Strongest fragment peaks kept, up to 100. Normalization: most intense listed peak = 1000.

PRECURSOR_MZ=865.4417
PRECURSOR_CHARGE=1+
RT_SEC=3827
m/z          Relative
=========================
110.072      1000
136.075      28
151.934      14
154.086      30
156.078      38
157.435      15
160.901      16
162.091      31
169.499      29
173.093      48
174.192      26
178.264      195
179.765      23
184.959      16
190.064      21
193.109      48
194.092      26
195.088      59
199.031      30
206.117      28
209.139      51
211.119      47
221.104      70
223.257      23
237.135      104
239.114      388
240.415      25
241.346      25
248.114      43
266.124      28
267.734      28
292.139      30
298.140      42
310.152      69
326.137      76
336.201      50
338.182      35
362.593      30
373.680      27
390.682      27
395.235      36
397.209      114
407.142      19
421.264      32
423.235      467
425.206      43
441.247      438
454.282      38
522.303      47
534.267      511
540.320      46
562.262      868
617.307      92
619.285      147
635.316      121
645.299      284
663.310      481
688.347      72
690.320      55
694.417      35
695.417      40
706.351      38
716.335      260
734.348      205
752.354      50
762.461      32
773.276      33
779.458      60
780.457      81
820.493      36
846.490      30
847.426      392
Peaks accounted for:
* 110.072 = imm. H
* 173.093 = int(TA)
* 209.139 = int(VH-CO)
* 211.119 = int(HT-CO)
* 221.104 = int(HT-H2O)
* 237.135 = int(VH)
* 239.114 = int(HT)
* 292.139 = int(HTA-H2O)
* 298.140 = a3
* 310.152 = int(HTA)
* 326.137 = b3
* 336.201 = int(VVH)
* 338.182 = int(VHT)
* 397.209 = a4
* 423.235 = y4-H2O
* 425.206 = b4
* 441.247 = y4
* 522.303 = y5-H2O
* 534.267 = a5
* 540.320 = y5
* 562.262 = b5
* 635.316 = a6
* 645.299 = b6-H2O
* 663.310 = b6
* 706.351 = a7
* 716.335 = b7-H2O
* 734.348 = b7
* 847.426 = p-H2O
Proposed sequence: [Gln->pyro-Glu]-QDVVHTAL
Probability: 99%
Modified residues: cyclisation to pyroglutamate on the N-terminus; Formula: C38H60N10O13; Precursor mass error: +0.3 ppm; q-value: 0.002; Protein: Mitochondrial coenzyme A diphosphatase NUDT8 (NUDT8, Q8WV74); Location: 76-83; Observed mass: 864.434 Da; Residues whose order the peaks leave open: Q1-V3

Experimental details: The sample was obtained from Homo sapiens. The sample: clinical group: acute myeloid leukemia; extract: HLA-bound peptides (immunoprecipitation). These are peptides measured without any protease digest. Fragmentation mode: HCD.